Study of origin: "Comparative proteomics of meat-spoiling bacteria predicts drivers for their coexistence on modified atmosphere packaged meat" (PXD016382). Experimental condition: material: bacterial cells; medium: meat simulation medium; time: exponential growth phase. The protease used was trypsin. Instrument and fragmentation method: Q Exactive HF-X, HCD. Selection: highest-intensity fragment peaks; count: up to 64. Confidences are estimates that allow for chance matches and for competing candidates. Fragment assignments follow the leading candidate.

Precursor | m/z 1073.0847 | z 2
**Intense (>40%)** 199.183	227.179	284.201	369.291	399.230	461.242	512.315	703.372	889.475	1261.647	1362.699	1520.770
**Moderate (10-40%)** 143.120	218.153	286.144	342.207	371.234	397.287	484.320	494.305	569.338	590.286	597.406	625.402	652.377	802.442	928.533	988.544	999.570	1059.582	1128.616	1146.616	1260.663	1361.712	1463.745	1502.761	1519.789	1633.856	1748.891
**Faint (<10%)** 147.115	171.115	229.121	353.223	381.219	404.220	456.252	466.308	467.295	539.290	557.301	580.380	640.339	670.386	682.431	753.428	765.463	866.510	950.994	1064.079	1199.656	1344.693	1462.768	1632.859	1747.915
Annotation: int IG-CO (143.120) | y1+ (147.115) | int IG (171.115) | a2+ (199.183) | y2+ (218.153) | b2+ (227.179) | int ID (229.121) | b3+ (284.201) | int GID (286.144) | int IDL (342.207) | a4+ (369.291) | b4+ (397.287) | int IGID (399.230) | y4+ (404.220) | y5+ (461.242) | a5+ (484.320) | b5-H2O+ (494.305) | b5+ (512.315) | y6+ (590.286) | a6+ (597.406) | b6+ (625.402) | y7+ (703.372) | b8-H2O+ (765.463) | y8+ (802.442) | b9-H2O+ (866.510) | y9+ (889.475) | y20-H2O++ (950.994) | y10+ (988.544) | y11+ (1059.582) | precursor-H2O++ (1064.079) | y12-H2O+ (1128.616) | y12+ (1146.616) | y13+ (1261.647) | y14-H2O+ (1344.693) | y14+ (1362.699) | y15+ (1463.745) | y16-H2O+ (1502.761) | y16+ (1520.770) | y17+ (1633.856) | y18+ (1748.891)
Putative peptide: IIGIDLGTTN[+0.9840]SAVSVLEGGEAK
Certainty: 98%
Chemical formula: C92H157N23O35 | Theoretical neutral mass: 2144.1212 Da | Mass error: +15.7 ppm | Explained intensity: 84% | Backbone bonds with an ion: 19 of 21 | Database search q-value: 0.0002 | Organism: Brochothrix thermosphacta | Neutral mass: 2144.155 Da